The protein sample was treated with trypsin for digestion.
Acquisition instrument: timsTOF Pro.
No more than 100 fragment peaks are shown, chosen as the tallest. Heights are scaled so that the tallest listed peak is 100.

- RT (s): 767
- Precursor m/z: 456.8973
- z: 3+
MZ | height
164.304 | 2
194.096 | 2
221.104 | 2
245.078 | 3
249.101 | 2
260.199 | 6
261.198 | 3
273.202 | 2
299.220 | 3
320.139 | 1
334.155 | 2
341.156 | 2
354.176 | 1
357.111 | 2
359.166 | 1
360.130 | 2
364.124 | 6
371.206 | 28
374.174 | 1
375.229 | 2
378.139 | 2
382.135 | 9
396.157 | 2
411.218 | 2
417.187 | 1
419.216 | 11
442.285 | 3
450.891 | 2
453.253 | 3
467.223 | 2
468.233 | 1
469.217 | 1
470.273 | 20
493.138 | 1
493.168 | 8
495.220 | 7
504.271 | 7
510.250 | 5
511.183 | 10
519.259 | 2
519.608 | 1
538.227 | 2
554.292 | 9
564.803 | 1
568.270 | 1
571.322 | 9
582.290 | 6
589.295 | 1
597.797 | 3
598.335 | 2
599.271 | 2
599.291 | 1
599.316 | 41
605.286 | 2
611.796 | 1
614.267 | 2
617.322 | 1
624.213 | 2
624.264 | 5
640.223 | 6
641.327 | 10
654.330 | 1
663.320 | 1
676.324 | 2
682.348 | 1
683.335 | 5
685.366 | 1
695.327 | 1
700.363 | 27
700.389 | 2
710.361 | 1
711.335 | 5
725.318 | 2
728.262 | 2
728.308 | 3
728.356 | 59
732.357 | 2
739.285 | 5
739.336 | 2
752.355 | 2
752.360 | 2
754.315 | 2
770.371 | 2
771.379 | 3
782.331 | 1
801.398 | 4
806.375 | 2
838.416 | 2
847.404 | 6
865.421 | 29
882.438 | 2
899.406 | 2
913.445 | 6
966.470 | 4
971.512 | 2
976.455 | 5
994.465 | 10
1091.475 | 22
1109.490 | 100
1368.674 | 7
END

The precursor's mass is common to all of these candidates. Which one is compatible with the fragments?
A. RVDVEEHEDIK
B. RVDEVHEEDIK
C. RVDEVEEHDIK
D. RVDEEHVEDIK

A, i.e. RVDVEEHEDIK. b and y ions with a match: 14 for A, 10 for B, 10 for C and 8 for D.

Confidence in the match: secure, 99%
What each peak is: 1109.49 b9 | 728.36 b6 | 599.32 b5 | 865.42 b7 | 371.21 b3 | 700.36 a6 | 1091.48 b9-H2O | 470.27 b4 | 511.18 internal EHED | 994.47 b8 | 641.33 y5 | 382.14 internal HED | 571.32 a5 | 495.22 internal VEEH | 504.27 y4 | 1368.67 precursor | 847.40 b7-H2O | 582.29 b5-NH3 | 364.12 internal HED-H2O | 260.20 y2 | 711.34 b6-NH3 | 976.46 b8-H2O | 966.47 a8 | 453.25 b4-NH3 | 245.08 internal ED | 597.80 y10-H2O²⁺ | 375.23 y3 | 770.37 y6 | 899.41 y7 | 752.36 y6-H2O | 450.89 precursor-H2O³⁺ | 354.18 b3-NH3 | 611.80 b10²⁺